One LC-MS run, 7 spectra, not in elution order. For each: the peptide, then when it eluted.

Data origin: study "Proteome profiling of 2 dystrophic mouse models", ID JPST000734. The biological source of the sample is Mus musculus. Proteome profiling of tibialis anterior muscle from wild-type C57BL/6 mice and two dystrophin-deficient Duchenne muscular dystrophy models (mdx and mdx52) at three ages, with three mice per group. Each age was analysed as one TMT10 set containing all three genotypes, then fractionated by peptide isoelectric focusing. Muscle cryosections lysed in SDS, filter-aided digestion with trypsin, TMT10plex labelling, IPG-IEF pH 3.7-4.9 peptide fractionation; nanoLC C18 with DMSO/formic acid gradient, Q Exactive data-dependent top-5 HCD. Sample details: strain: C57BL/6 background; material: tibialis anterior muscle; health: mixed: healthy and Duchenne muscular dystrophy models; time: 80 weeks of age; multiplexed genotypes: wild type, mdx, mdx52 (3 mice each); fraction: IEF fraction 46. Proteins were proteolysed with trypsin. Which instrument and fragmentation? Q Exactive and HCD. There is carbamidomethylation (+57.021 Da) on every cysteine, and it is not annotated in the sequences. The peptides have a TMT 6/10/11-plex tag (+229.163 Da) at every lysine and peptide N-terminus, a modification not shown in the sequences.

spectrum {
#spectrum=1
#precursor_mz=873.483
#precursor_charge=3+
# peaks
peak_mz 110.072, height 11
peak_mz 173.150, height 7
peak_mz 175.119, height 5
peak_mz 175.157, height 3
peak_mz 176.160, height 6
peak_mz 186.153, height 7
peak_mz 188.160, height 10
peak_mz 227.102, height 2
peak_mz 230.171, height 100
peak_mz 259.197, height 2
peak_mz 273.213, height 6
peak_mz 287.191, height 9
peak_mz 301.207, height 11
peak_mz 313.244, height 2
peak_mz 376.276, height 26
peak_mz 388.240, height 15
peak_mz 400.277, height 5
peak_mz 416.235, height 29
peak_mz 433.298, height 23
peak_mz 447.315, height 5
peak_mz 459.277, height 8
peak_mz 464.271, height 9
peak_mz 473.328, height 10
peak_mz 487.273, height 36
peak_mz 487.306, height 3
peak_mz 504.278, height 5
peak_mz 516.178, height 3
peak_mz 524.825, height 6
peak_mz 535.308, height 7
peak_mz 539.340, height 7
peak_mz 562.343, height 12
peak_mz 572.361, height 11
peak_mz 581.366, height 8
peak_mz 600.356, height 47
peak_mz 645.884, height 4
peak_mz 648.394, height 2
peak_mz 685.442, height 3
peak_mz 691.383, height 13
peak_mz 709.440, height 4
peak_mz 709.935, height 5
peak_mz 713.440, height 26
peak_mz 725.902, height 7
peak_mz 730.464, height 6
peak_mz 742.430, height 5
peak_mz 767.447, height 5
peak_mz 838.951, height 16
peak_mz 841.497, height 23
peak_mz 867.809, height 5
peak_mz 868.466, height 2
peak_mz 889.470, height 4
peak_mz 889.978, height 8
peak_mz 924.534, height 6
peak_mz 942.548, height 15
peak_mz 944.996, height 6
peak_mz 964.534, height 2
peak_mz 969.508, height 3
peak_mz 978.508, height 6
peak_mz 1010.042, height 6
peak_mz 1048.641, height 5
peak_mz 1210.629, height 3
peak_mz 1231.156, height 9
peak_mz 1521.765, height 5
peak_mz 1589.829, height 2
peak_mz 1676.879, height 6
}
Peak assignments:
- 230.171: tag ion
- 600.356: b4
- 487.273: b3
- 416.235: b2
- 376.276: y1
- 713.440: b5
- 433.298: y2
- 841.497: b6
- 838.951: y10²⁺
- 388.240: a2
- 942.548: b7
- 691.383: y4
- 562.343: y3
- 572.361: y6-H2O²⁺
- 287.191: b1
- 889.978: y11²⁺ isotope
- 581.366: y6²⁺
- 459.277: a3
- 725.902: y8²⁺
- 1676.879: y10
- 524.825: y5²⁺
- 1010.042: y13²⁺
- 944.996: y12-NH3²⁺
- 924.534: b7-H2O
- 1048.641: y5
- 867.809: prec-NH3³⁺
- 645.884: y7²⁺
- 889.470: y11²⁺
- 487.306: KE internal
- 516.178: PECE internal
- 685.442: a5
- 227.102: PE internal
- 259.197: a1
- 964.534: b13²⁺
Top candidate: GEALLQTPECEIKEEGK, probability 0.99
RT (min): 42.7

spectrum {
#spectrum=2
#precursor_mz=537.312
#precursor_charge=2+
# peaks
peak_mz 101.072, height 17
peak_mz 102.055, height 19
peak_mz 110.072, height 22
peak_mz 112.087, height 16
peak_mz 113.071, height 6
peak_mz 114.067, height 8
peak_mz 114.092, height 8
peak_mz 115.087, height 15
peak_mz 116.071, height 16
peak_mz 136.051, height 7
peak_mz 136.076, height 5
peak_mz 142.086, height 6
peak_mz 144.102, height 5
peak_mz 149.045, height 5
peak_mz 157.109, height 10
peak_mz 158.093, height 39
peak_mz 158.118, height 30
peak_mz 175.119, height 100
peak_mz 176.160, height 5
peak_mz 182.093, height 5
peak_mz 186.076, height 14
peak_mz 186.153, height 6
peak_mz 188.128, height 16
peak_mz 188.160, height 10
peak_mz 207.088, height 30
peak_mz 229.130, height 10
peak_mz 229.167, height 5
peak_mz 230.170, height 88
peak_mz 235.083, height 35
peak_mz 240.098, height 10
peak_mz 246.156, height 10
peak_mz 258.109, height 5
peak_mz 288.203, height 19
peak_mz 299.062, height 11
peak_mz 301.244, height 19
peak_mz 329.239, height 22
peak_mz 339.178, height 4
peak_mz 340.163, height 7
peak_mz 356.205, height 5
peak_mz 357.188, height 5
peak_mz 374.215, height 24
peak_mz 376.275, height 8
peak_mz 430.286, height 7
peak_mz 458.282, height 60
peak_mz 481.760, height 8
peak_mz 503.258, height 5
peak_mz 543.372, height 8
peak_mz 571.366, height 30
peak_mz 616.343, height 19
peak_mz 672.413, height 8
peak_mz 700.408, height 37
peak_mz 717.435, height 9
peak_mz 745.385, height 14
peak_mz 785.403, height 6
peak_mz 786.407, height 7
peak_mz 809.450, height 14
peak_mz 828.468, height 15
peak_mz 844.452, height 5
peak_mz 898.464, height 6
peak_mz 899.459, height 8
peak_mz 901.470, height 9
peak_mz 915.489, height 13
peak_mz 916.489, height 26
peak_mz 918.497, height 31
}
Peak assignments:
- 175.119: y1
- 230.170: tag ion
- 458.282: b2
- 158.093: y1-NH3
- 700.408: b4
- 571.366: b3
- 374.215: y3
- 329.239: b1
- 616.343: y5
- 102.055: E immonium
- 301.244: a1
- 101.072: Q immonium
- 112.087: R-NH3 immonium
- 828.468: b5
- 745.385: y6
- 240.098: EQ-H2O internal
- 229.130: y2-NH3
- 157.109: y1-H2O
- 246.156: y2
- 672.413: a4
- 543.372: a3
- 430.286: a2
- 503.258: y4
- 258.109: EQ internal
- 357.188: y3-NH3
- 356.205: y3-H2O
Top candidate: VEIEQAR, probability 0.99
RT (min): 25.0

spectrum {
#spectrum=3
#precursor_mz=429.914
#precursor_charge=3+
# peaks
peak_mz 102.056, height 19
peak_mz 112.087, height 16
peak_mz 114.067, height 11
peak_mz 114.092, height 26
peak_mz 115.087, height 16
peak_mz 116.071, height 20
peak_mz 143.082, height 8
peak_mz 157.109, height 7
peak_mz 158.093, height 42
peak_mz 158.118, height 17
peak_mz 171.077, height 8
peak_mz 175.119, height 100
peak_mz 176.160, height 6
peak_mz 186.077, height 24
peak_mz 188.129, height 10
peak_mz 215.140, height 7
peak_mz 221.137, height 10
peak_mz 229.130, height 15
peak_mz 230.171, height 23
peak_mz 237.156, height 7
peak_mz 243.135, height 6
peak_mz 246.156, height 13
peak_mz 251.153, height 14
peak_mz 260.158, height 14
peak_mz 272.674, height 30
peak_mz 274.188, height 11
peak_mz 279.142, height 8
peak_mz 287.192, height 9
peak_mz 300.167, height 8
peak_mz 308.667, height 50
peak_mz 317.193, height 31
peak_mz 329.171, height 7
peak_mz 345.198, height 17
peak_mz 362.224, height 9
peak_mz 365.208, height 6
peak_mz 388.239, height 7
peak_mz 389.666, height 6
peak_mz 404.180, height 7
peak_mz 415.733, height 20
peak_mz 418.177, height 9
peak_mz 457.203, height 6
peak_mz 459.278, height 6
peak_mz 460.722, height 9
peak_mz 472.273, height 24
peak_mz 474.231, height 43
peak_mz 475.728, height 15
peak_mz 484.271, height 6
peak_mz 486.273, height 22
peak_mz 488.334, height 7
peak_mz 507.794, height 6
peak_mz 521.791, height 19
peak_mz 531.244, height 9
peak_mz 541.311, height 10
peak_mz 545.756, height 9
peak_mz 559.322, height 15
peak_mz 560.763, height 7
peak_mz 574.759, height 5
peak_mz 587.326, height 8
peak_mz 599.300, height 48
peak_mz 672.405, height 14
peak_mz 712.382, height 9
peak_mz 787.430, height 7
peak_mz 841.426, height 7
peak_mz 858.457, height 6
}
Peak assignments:
- 175.119: y1
- 308.667: b3²⁺
- 599.300: b3-NH3
- 158.093: y1-NH3
- 317.193: y3
- 472.273: y8²⁺
- 230.171: tag ion
- 486.273: b6²⁺
- 521.791: b7²⁺
- 102.056: E immonium
- 345.198: b1
- 112.087: R-NH3 immonium
- 115.087: AA-CO internal
- 229.130: y2-NH3
- 559.322: y5
- 251.153: b2²⁺
- 672.405: y6
- 246.156: y2
- 541.311: y5-H2O
- 712.382: b4-NH3
- 300.167: y3-NH3
- 143.082: AA internal
- 157.109: y1-H2O
- 841.426: b5-NH3
- 787.430: y7
- 215.140: LE-CO internal
- 365.208: b4²⁺
- 484.271: b2-NH3
- 243.135: LE internal
- 858.457: b5
Top candidate: DRDLELAAR, probability 0.99
RT (min): 23.8

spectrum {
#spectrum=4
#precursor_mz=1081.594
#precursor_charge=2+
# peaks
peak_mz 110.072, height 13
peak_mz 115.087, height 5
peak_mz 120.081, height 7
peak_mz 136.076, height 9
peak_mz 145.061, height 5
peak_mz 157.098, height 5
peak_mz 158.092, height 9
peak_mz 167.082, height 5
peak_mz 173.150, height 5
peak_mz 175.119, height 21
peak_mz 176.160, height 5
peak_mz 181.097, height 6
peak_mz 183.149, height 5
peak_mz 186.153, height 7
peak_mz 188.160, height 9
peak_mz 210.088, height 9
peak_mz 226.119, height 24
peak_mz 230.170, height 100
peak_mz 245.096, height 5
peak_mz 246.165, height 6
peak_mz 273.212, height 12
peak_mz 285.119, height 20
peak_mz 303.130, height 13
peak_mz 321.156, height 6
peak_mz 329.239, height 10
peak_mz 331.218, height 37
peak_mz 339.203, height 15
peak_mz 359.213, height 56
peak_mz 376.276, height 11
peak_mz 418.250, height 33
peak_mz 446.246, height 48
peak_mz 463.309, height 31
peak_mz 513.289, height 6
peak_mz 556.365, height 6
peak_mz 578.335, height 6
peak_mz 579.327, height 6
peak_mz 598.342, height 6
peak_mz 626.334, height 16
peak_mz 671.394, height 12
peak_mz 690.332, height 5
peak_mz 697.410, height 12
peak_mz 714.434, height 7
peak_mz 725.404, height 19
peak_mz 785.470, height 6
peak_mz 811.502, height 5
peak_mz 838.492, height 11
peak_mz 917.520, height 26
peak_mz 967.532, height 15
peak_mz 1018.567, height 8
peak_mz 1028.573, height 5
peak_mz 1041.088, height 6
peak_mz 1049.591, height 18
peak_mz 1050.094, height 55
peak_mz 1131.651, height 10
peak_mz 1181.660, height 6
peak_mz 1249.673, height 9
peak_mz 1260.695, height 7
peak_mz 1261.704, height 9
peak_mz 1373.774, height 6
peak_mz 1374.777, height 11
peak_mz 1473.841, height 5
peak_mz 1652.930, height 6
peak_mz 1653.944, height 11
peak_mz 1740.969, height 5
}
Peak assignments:
- 230.170: tag ion
- 359.213: b1
- 446.246: b2
- 331.218: a1
- 418.250: a2
- 917.520: y7
- 175.119: y1
- 725.404: b5-CH4SO
- 1049.591: prec-CH4SO²⁺
- 626.334: b4-CH4SO
- 967.532: b7-CH4SO
- 339.203: PQI internal
- 1653.944: y14-CH4SO isotope
- 838.492: b6-CH4SO
- 1131.651: y9
- 1261.704: y10 isotope
- 158.092: y1-NH3
- 136.076: Y immonium
- 1018.567: y8
- 1260.695: y10
- 1652.930: y14-CH4SO
- 579.327: y4
- 1373.774: y11
- 321.156: y2-NH3
- 1181.660: b9-CH4SO
- 690.332: b4
Top candidate: ESPM[Oxidation]VLELTPQIIQYR, probability 0.99
RT (min): 55.0

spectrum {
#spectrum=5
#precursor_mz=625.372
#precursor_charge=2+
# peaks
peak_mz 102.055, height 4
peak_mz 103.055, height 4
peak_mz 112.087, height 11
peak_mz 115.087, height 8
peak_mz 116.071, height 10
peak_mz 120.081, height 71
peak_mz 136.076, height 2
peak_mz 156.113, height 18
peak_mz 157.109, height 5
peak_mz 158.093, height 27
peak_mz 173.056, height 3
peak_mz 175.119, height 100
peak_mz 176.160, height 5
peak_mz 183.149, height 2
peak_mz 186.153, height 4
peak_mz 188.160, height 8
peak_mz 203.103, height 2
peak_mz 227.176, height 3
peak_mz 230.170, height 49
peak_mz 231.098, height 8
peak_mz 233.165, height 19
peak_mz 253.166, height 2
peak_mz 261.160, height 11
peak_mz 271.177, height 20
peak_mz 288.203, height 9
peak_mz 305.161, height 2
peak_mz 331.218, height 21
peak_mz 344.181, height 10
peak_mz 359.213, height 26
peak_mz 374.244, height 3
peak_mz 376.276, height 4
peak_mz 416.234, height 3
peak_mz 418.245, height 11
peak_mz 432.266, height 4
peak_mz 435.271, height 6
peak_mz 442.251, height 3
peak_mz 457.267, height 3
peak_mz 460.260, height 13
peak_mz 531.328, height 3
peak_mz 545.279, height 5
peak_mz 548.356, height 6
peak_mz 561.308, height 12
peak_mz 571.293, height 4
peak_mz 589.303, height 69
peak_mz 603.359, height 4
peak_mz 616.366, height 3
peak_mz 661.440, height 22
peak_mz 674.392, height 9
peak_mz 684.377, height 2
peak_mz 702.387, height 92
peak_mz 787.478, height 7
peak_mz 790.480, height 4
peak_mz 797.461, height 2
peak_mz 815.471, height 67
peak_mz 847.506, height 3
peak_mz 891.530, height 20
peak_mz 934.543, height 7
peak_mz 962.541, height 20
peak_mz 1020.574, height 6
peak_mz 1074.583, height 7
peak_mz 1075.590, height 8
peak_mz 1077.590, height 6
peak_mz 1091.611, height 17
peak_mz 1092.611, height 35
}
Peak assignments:
- 175.119: y1
- 702.387: b4
- 120.081: F immonium
- 589.303: b3
- 815.471: b5
- 230.170: tag ion
- 158.093: y1-NH3
- 359.213: b1
- 661.440: y5
- 271.177: y2-NH3
- 962.541: b6
- 891.530: y7
- 233.165: LF-CO internal
- 460.260: b2
- 561.308: a3
- 261.160: LF internal
- 418.245: y3-NH3
- 112.087: R-NH3 immonium
- 344.181: TEL internal
- 674.392: a4
- 288.203: y2
- 231.098: TE internal
- 934.543: a6
- 787.478: a5
- 435.271: y3
- 548.356: y4
- 157.109: y1-H2O
- 102.055: E immonium
- 432.266: a2
- 790.480: y6
- 571.293: b3-H2O
- 531.328: y4-NH3
- 616.366: prec-H2O²⁺
- 442.251: b2-H2O
- 227.176: LL internal
- 374.244: LLF internal
- 457.267: TELL internal
- 797.461: b5-H2O
- 203.103: TE-CO internal
- 684.377: b4-H2O
Top candidate: ETELLFLR, probability 0.99
RT (min): 51.8

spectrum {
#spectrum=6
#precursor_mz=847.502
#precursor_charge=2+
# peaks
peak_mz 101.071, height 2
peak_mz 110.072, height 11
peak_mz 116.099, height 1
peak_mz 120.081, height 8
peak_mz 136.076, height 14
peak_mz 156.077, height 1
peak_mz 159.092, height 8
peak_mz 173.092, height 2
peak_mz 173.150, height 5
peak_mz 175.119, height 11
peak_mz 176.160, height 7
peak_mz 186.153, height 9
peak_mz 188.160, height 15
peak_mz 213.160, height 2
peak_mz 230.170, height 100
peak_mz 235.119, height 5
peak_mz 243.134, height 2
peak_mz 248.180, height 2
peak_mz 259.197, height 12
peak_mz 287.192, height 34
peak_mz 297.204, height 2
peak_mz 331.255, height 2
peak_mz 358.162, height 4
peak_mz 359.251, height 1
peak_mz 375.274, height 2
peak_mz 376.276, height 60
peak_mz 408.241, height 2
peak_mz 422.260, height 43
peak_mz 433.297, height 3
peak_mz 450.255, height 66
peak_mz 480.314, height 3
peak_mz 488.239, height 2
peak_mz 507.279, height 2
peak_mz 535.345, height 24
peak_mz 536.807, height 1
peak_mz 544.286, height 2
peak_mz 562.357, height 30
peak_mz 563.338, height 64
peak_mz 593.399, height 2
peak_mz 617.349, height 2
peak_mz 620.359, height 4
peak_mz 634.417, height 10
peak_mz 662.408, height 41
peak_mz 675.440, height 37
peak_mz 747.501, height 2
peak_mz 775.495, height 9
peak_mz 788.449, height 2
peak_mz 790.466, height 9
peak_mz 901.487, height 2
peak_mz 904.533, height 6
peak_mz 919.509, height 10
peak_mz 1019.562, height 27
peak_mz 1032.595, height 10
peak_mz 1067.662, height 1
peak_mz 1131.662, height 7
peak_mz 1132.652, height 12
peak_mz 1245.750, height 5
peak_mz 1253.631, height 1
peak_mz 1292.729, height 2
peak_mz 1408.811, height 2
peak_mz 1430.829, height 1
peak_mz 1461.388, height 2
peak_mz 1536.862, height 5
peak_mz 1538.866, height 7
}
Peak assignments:
- 230.170: tag ion
- 450.255: b2
- 563.338: b3
- 376.276: y1
- 422.260: a2
- 662.408: b4
- 675.440: y3
- 287.192: b1
- 562.357: y2
- 1019.562: b7
- 535.345: a3
- 136.076: Y immonium
- 259.197: a1
- 1132.652: b8
- 634.417: a4
- 919.509: y5
- 1032.595: y6
- 775.495: b5
- 790.466: y4
- 159.092: W immonium
- 1131.662: y7
- 904.533: b6
- 358.162: IED internal
- 243.134: IE internal
- 213.160: IV internal
- 747.501: a5
- 359.251: y1-NH3
Top candidate: GYIVIEDLWK, probability 0.99
RT (min): 58.0

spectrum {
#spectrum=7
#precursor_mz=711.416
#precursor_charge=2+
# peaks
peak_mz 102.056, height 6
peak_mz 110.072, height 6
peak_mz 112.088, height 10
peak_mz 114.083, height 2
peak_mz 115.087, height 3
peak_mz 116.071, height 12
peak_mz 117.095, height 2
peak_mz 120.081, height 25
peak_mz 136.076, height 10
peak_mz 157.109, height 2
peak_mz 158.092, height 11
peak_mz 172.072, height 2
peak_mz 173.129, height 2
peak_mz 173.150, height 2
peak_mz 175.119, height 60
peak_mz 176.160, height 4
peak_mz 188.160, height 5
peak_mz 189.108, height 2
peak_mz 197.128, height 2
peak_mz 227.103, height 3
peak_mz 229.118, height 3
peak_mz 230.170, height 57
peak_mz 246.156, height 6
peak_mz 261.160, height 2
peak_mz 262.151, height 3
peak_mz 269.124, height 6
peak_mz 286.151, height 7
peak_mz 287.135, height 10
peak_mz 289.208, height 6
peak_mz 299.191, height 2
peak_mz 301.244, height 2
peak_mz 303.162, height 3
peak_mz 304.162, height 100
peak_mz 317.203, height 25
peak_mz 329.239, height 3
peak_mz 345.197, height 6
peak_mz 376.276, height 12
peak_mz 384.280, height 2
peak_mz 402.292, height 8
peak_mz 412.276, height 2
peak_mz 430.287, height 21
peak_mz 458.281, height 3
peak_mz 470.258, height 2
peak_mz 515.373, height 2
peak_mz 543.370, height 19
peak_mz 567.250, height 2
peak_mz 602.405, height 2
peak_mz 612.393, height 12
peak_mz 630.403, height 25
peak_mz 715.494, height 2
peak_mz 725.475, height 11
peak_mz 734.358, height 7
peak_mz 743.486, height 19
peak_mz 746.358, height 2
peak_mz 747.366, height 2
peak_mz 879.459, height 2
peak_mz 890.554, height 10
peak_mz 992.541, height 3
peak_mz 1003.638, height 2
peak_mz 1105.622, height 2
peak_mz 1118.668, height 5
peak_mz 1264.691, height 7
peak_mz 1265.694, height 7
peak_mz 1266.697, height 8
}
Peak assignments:
- 304.162: y2
- 175.119: y1
- 230.170: tag ion
- 120.081: F immonium
- 317.203: b1
- 630.403: b4
- 430.287: b2
- 543.370: b3
- 743.486: b5
- 612.393: b4-H2O
- 725.475: b5-H2O
- 158.092: y1-NH3
- 287.135: y2-NH3
- 890.554: b6
- 112.088: R-NH3 immonium
- 402.292: a2
- 286.151: y2-H2O
- 289.208: a1
- 102.056: E immonium
- 1118.668: b8
- 992.541: y8
- 229.118: LD internal
- 879.459: y7
- 515.373: a3
- 157.109: y1-H2O
- 261.160: LF internal
- 1003.638: b7
- 602.405: a4
- 715.494: a5
- 1105.622: y9
- 412.276: b2-H2O
Top candidate: SLLSLFLDER, probability 0.99
RT (min): 60.0